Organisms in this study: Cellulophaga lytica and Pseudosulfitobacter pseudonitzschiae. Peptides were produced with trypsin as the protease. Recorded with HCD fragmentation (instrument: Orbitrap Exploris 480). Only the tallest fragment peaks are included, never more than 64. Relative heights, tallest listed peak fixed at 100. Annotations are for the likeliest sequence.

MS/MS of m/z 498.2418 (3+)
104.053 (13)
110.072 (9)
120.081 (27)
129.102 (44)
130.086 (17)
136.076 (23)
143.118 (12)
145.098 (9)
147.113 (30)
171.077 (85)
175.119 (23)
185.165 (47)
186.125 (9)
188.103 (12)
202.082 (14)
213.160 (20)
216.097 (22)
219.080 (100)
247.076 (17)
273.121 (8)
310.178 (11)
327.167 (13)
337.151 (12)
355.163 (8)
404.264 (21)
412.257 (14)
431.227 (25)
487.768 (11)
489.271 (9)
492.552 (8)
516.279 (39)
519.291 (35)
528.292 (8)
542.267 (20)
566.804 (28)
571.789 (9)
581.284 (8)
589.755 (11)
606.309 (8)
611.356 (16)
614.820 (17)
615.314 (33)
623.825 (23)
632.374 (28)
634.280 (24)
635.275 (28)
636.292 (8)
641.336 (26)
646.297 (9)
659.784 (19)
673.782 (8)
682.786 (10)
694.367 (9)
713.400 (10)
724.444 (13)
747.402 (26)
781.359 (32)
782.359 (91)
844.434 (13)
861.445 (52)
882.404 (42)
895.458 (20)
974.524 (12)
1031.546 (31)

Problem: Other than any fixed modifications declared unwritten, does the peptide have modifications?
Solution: The answer is no.

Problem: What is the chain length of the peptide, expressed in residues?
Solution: Residues: 13.

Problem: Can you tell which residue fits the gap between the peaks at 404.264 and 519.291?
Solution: The distance between the peaks is 115.027, which fits the residue mass of aspartate (D), 115.027.

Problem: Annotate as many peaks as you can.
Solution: 104.05 = Imm-M, 175.12 = y1, 219.08 = a2, 247.08 = b2, 273.12 = internal-NTG, 404.26 = y3, 431.23 = y7^2, 487.77 = y8^2, 516.28 = y9^2, 519.29 = y4, 566.80 = y10^2, 614.82 = y11-18^2, 615.31 = y11-17^2, 623.83 = y11^2, 632.37 = y5, 747.40 = y6, 861.45 = y7, 974.52 = y8, 1031.55 = y9

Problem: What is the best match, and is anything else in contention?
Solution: DMNTGLNDLDTKR - confident, 99%

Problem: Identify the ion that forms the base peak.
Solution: The ion a2 gives the peak at m/z 219.080; it corresponds to the first 2 residues (DM), charge 1+, minus CO.

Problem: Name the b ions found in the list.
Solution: b2.